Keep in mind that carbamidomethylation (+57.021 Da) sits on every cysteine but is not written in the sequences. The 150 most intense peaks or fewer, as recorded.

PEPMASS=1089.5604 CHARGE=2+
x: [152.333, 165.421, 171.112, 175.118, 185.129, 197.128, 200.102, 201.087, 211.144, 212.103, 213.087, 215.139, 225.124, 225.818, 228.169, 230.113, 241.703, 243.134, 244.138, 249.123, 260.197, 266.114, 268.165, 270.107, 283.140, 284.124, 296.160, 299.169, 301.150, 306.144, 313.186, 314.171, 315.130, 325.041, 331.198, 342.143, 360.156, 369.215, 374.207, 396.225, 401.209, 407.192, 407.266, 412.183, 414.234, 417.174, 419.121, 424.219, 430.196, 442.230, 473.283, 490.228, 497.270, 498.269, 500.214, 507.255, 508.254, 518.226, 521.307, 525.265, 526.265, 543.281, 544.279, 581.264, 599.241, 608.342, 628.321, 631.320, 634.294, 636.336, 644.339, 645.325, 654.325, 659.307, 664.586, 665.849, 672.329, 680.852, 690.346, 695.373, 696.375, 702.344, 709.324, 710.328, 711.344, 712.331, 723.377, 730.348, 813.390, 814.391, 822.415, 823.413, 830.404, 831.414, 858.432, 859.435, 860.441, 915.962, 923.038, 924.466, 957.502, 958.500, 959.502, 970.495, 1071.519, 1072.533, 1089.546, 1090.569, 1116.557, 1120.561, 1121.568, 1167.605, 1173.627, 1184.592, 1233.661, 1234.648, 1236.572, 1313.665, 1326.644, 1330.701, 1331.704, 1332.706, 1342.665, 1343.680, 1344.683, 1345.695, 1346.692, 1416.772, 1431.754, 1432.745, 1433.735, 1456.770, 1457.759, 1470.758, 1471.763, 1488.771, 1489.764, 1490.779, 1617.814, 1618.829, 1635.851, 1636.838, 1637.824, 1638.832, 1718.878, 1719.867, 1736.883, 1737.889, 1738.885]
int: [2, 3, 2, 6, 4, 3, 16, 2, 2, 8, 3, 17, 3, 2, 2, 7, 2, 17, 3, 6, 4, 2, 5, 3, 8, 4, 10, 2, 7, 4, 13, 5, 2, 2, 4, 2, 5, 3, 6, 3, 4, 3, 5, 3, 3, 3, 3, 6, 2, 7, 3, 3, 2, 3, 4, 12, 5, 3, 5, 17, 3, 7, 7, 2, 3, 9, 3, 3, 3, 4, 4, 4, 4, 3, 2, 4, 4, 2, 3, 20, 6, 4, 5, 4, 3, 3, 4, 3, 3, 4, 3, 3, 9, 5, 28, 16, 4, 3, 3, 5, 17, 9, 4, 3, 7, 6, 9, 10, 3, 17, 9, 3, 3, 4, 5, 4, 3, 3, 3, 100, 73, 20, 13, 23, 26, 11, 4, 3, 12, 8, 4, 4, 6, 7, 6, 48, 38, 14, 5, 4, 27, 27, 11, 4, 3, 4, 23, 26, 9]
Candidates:
  ELAQTFGTPLYVYSSNFIK, 99%
Modifications: none; Theoretical neutral mass: 2177.1045 Da; Organism: Aquifex aeolicus; Measured neutral mass: 2177.106 Da; Stretches of unproven order: E1-L2, I18-K19
Interpreted peaks:
* 185.129 = internal LA
* 200.102 = internal AQ
* 211.144 = internal PL
* 212.103 = internal QT-H2O
* 215.139 = a2
* 225.124 = b2-H2O
* 230.113 = internal QT
* 243.134 = b2
* 244.138 = b2+i
* 249.123 = internal TF
* 260.197 = y2
* 283.140 = internal AQT-H2O
* 296.160 = b3-H2O
* 301.150 = internal AQT
* 306.144 = internal TFG
* 313.186 = internal LAQ
* 314.171 = b3
* 369.215 = internal GTPL
* 374.207 = internal PLY
* 407.192 = internal TFGT
* 407.266 = y3
* 414.234 = a4
* 424.219 = b4-H2O
* 442.230 = b4
* 521.307 = y4
* 525.265 = b5-H2O
* 526.265 = b5-H2O+i
* 543.281 = b5
* 608.342 = y5
* 636.336 = internal PLYVY
* 665.849 = y11²⁺
* 672.329 = b6-H2O
* 690.346 = b6
* 695.373 = y6
* 696.375 = y6+i
* 730.348 = b7-NH3
* 830.404 = b8-H2O
* 831.414 = b8-H2O+i
* 858.432 = y7
* 859.435 = y7+i
* 860.441 = y7+2i
* 924.466 = y16-NH3²⁺
* 957.502 = y8
* 958.500 = y8+i
* 959.502 = y8+2i
* 1120.561 = y9
* 1121.568 = y9+i
* 1233.661 = y10
* 1313.665 = y11-NH3
* 1330.701 = y11
* 1331.704 = y11+i
* 1332.706 = y11+2i
* 1431.754 = y12
* 1470.758 = y13-H2O
* 1471.763 = y13-H2O+i
* 1488.771 = y13
* 1489.764 = y13+i
* 1490.779 = y13+2i
* 1617.814 = y14-H2O
* 1618.829 = y14-H2O+i
* 1635.851 = y14
* 1718.878 = y15-H2O
* 1719.867 = y15-NH3
* 1736.883 = y15
* 1737.889 = y15+i
* 1738.885 = y15+2i

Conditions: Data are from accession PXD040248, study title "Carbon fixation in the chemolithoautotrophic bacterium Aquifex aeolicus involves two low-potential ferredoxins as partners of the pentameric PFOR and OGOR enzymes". Source species: Aquifex aeolicus. Sample conditions: strain: VF5; material: cells; medium: SME mineral medium with H2/CO2 and thiosulfate; time: late exponential phase; extract: soluble fraction. Proteolytic enzyme: trypsin. Fragmentation by HCD; spectra measured on Q Exactive.